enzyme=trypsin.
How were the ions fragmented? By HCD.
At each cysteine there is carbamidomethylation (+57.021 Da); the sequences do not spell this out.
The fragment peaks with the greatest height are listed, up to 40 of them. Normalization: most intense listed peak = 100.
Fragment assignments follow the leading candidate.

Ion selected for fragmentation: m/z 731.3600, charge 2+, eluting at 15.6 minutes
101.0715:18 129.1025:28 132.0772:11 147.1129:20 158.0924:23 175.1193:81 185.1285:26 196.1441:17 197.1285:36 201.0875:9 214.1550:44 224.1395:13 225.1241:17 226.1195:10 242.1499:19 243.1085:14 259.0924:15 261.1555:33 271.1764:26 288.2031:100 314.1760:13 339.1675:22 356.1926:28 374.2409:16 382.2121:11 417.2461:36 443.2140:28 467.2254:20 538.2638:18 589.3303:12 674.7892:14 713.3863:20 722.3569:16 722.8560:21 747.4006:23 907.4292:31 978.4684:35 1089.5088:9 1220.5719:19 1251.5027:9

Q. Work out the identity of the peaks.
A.
  147.1129 y1
  261.1555 y2
  374.2409 y3
  589.3303 y5
  747.4006 y7
  907.4292 y8
  978.4684 y9
  1220.5719 y11
  242.1499 b2
  356.1926 b3
  129.1025 y1-H2O
  1089.5088 y10-NH3
  224.1395 b2-H2O
  225.1241 b2-NH3
  339.1675 b3-NH3
  467.2254 b4-NH3
  538.2638 b5-NH3
  101.0715 a1
  214.1550 a2
  722.3569 precursor-H2O++
  243.1085 internal-NQ
  722.8560 precursor-H2O++ isotope

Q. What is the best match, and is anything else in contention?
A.
1) QLNQACGTSQLNK 99%